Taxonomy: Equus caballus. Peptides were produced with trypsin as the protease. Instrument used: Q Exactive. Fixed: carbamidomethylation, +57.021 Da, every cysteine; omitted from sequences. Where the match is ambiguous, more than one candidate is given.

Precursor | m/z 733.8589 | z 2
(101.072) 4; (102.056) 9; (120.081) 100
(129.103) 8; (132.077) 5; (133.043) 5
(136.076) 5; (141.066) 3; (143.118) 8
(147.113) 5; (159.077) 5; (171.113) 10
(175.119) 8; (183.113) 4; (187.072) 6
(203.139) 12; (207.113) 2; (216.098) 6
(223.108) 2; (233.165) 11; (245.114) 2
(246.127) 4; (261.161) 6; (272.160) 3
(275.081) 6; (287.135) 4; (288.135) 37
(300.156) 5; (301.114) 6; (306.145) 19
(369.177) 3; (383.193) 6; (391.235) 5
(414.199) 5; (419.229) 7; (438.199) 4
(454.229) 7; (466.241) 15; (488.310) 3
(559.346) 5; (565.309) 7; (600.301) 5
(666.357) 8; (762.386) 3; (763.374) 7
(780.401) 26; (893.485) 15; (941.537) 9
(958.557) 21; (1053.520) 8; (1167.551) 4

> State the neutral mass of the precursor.
The calculation (m/z − 1.00728) × 2 returns 1465.703 Da.

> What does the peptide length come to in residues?
Number of residues: 13.

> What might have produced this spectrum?
LGENCINTVGSFR
Confidence: 0.99
Lower-ranked matches: none close

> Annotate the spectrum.
y1 = 175.119; y4 = 466.241; y5 = 565.309; y6 = 666.357; y7 = 780.401; y8 = 893.485; y9 = 1053.520; y10 = 1167.551; b2 = 171.113; b3 = 300.156; b4 = 414.199; y7-H2O = 762.386; y7-NH3 = 763.374; a2 = 143.118; a3 = 272.160; GE-CO internal = 159.077; GE internal = 187.072; NT internal = 216.098; NC internal = 275.081; GEN internal = 301.114; immonium E = 102.056; immonium F = 120.081; immonium C(cam) = 133.043

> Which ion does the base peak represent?
That's immonium F at m/z 120.081, in other words the immonium ion of phenylalanine.

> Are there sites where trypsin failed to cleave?
It has none.

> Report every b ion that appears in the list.
b2, b3 and b4.

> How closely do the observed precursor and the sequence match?
The mass error is +3.3 ppm, as the calculated m/z is 733.8565.